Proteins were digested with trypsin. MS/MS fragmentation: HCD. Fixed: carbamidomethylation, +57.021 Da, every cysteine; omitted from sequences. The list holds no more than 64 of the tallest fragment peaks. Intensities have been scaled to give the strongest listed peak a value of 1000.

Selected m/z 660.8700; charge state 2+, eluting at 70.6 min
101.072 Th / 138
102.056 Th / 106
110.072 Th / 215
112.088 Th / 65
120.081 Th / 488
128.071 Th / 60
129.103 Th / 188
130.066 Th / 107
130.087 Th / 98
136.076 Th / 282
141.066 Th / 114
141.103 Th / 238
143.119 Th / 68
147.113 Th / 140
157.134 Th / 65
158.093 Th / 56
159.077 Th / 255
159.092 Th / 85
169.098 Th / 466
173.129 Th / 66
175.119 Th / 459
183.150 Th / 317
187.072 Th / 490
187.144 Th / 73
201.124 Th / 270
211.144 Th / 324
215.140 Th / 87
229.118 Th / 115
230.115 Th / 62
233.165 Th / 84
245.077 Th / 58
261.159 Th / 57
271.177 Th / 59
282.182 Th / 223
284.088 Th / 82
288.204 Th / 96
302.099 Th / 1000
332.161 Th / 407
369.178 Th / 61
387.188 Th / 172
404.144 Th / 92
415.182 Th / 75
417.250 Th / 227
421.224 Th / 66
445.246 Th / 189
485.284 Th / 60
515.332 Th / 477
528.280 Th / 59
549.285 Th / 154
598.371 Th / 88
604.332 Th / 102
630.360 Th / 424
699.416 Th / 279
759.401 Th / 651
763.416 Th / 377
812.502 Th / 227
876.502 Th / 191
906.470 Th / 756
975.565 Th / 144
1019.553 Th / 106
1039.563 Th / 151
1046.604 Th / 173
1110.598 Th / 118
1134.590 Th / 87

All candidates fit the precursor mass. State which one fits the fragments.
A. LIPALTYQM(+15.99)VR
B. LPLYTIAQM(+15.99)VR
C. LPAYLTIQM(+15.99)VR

C.

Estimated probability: 99%
Explained peaks: immonium Q 101.072, immonium R-NH3 112.088, immonium Y 136.076, y1-NH3+ 158.093, y1+ 175.119, a2+ 183.150, b2+ 211.144, b3+ 282.182, internal-PAY 332.161, a4+ 417.250, y3+ 421.224, b4+ 445.246, y4-CH4SO+ 485.284, y4+ 549.285, y5-CH4SO+ 598.371, y10++ 604.332, y6-CH4SO+ 699.416, y6+ 763.416, y7-CH4SO+ 812.502, y7+ 876.502, y8-CH4SO+ 975.565, y8+ 1039.563, y9-CH4SO+ 1046.604, y9+ 1110.598
Likely also present: GEDLFEDGGIIR (2+, m/z 660.82): b2+ 187.072, y2+ 288.204, b3+ 302.099, b4+ 415.182, y5+ 515.332, y6+ 630.360, y7+ 759.401, y8+ 906.470, y9+ 1019.553, y10+ 1134.590